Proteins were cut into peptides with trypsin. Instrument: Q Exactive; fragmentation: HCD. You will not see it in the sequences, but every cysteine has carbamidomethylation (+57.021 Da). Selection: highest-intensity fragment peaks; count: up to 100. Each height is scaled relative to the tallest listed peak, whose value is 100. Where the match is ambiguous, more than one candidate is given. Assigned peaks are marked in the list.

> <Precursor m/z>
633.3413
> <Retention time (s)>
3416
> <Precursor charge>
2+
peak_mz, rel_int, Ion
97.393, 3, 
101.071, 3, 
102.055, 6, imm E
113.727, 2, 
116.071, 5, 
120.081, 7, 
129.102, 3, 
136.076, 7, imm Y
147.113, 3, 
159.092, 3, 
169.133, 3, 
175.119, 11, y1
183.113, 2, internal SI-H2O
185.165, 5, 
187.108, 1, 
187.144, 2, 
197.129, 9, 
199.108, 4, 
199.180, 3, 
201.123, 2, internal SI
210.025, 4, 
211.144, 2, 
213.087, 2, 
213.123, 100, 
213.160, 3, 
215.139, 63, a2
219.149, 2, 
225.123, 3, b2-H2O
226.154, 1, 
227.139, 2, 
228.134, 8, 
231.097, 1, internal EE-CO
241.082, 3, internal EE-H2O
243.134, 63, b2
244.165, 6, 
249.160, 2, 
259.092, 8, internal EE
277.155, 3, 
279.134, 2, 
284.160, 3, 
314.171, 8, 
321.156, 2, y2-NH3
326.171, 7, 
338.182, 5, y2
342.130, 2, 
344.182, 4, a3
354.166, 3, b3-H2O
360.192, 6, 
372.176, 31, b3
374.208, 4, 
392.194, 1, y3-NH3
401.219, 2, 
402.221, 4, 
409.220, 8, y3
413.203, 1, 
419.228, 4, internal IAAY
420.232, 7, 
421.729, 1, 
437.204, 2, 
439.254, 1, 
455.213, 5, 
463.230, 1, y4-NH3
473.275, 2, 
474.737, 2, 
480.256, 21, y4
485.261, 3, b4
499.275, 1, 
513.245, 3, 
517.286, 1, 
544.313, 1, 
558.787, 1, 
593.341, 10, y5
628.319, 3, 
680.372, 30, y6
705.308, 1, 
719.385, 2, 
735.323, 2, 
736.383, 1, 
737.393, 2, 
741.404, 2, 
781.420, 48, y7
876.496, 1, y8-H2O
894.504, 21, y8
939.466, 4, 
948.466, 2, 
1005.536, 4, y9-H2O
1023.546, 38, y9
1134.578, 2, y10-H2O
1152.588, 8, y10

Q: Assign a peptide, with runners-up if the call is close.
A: IEELTSIAAYR, probability 99%

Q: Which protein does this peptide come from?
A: glutathione transferase (PLOB_00035254, A0ABN8SA42), residues 188 to 198.

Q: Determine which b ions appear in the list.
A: b2, b3 and b4.